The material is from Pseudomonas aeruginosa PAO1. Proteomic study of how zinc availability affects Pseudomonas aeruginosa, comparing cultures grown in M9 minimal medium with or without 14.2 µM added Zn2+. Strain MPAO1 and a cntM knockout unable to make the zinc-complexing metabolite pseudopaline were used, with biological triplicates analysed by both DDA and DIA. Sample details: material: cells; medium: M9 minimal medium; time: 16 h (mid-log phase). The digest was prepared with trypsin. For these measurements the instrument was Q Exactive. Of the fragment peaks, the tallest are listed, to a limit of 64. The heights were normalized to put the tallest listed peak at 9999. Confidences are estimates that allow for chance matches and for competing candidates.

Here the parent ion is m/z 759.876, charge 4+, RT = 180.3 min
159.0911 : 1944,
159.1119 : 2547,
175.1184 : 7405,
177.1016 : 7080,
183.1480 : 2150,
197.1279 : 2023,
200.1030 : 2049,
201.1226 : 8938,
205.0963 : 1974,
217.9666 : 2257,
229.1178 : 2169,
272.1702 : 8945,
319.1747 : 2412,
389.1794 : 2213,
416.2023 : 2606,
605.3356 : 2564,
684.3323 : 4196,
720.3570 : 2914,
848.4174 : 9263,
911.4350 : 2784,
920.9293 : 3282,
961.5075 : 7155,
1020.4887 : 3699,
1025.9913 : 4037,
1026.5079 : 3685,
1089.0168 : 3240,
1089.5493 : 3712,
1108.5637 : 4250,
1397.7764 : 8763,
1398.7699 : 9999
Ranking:
* AAGFDGVEIHGANGYLLDQFLQDSTNKR (prob. 90%)
Chemical formula: C133H202N38O44
Calculated mass: 3035.4737 Da
Intensity explained: 29%
Backbone bonds with an ion: 7 of 27
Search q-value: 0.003
Species: Pseudomonas aeruginosa
Measured neutral mass: 3035.475 Da
Peak labels: 175.1184 (y1); 605.3356 (y5); 720.3570 (y6); 848.4174 (y7); 961.5075 (y8); 1108.5637 (y9); 200.1030 (b3); 416.2023 (y7-NH3++)